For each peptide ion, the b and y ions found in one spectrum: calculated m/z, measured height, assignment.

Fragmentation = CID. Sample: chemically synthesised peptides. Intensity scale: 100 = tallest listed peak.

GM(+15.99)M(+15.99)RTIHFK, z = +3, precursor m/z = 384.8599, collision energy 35
BEGIN PEAKS
147.113 (I=4) (y1)
205.064 (I=7) (b2)
216.124 (I=8) (y3++)
254.604 (I=6) (b4++)
272.666 (I=2) (y4++)
294.181 (I=17) (y2)
305.128 (I=9) (b5++)
323.190 (I=6) (y5++)
352.100 (I=28) (b3)
361.670 (I=12) (b6++)
401.240 (I=12) (y6++)
430.199 (I=25) (b7++)
431.240 (I=36) (y3)
474.758 (I=100) (y7++)
503.733 (I=18) (b8++)
508.201 (I=4) (b4)
544.324 (I=6) (y4)
548.276 (I=3) (y8++)
609.248 (I=4) (b5)
645.372 (I=3) (y5)
722.332 (I=3) (b6)
801.473 (I=1) (y6)
859.391 (I=1) (b7)
END PEAKS

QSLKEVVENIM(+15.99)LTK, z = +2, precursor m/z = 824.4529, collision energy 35
BEGIN PEAKS
248.160 (I=4) (y2)
329.182 (I=6) (b3)
361.245 (I=9) (y3)
457.253 (I=3) (b8++)
457.277 (I=3) (b4)
482.263 (I=2) (y8++)
508.280 (I=17) (y4)
514.275 (I=2) (b9++)
570.817 (I=9) (b10++)
586.320 (I=7) (b5)
596.318 (I=2) (y10++)
621.364 (I=13) (y5)
644.334 (I=10) (b11++)
660.366 (I=11) (y11++)
685.388 (I=19) (b6)
700.876 (I=2) (b12++)
716.908 (I=19) (y12++)
735.407 (I=31) (y6)
751.400 (I=10) (b13++)
760.424 (I=16) (y13++)
784.456 (I=100) (b7)
864.450 (I=38) (y7)
913.499 (I=10) (b8)
963.518 (I=57) (y8)
1027.542 (I=6) (b9)
1062.586 (I=38) (y9)
1140.626 (I=9) (b10)
1191.629 (I=46) (y10)
1287.661 (I=7) (b11)
1319.724 (I=8) (y11)
1400.745 (I=4) (b12)
1432.808 (I=2) (y12)
1501.793 (I=5) (b13)
1519.840 (I=2) (y13)
END PEAKS

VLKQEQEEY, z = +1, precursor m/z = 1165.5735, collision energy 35
BEGIN PEAKS
341.255 (I=2) (b3)
440.166 (I=1) (y3)
469.313 (I=19) (b4)
568.225 (I=2) (y4)
598.356 (I=25) (b5)
697.268 (I=1) (y5)
726.414 (I=30) (b6)
825.326 (I=15) (y6)
855.457 (I=42) (b7)
953.421 (I=72) (y7)
984.500 (I=100) (b8)
1066.505 (I=8) (y8)
END PEAKS

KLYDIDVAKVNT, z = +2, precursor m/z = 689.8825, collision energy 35
BEGIN PEAKS
234.108 (I=11) (y2)
242.186 (I=7) (b2)
316.192 (I=5) (y6++)
333.177 (I=9) (y3)
405.250 (I=13) (b3)
424.232 (I=1) (b7++)
459.750 (I=1) (b8++)
461.272 (I=32) (y4)
487.761 (I=1) (y9++)
520.277 (I=74) (b4)
523.798 (I=6) (b9++)
532.309 (I=43) (y5)
569.293 (I=2) (y10++)
573.332 (I=64) (b10++)
630.353 (I=100) (b11++)
631.377 (I=62) (y6)
633.361 (I=52) (b5)
746.404 (I=58) (y7)
748.388 (I=62) (b6)
847.456 (I=56) (b7)
859.488 (I=66) (y8)
918.493 (I=94) (b8)
974.515 (I=24) (y9)
1046.588 (I=67) (b9)
1137.579 (I=54) (y10)
1145.656 (I=42) (b10)
1250.663 (I=33) (y11)
END PEAKS

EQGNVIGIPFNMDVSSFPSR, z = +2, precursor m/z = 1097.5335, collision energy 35
BEGIN PEAKS
359.204 (I=3) (y3)
429.173 (I=1) (b4)
506.272 (I=2) (y4)
528.241 (I=1) (b5)
570.261 (I=1) (y10++)
593.304 (I=2) (y5)
641.325 (I=1) (b6)
643.795 (I=1) (y11++)
680.336 (I=11) (y6)
698.347 (I=2) (b7)
777.375 (I=1) (y14++)
779.405 (I=4) (y7)
811.431 (I=15) (b8)
883.451 (I=1) (y16++)
894.432 (I=5) (y8)
968.983 (I=1) (y18++)
1025.472 (I=2) (y9)
1033.012 (I=2) (y19++)
1055.552 (I=2) (b10)
1139.515 (I=1) (y10)
1169.595 (I=1) (b11)
1286.583 (I=1) (y11)
1300.635 (I=1) (b12)
1383.636 (I=100) (y12)
1415.662 (I=2) (b13)
1496.720 (I=3) (y13)
1514.731 (I=1) (b14)
1553.742 (I=20) (y14)
1666.826 (I=6) (y15)
1688.795 (I=2) (b16)
1765.894 (I=1) (y16)
1835.863 (I=3) (b17)
1932.916 (I=1) (b18)
END PEAKS

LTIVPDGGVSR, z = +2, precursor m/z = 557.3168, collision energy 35
BEGIN PEAKS
175.119 (I=1) (y1)
215.139 (I=4) (b2)
238.135 (I=1) (y5++)
262.151 (I=1) (y2)
328.223 (I=8) (b3)
344.175 (I=6) (y7++)
361.219 (I=1) (y3)
393.709 (I=2) (y8++)
418.241 (I=1) (y4)
427.292 (I=33) (b4)
450.251 (I=3) (y9++)
475.262 (I=2) (y5)
500.775 (I=2) (y10++)
524.344 (I=1) (b5)
590.289 (I=1) (y6)
639.371 (I=1) (b6)
687.342 (I=100) (y7)
696.393 (I=1) (b7)
753.414 (I=1) (b8)
786.410 (I=15) (y8)
852.483 (I=1) (b9)
899.495 (I=13) (y9)
939.515 (I=1) (b10)
1000.542 (I=1) (y10)
END PEAKS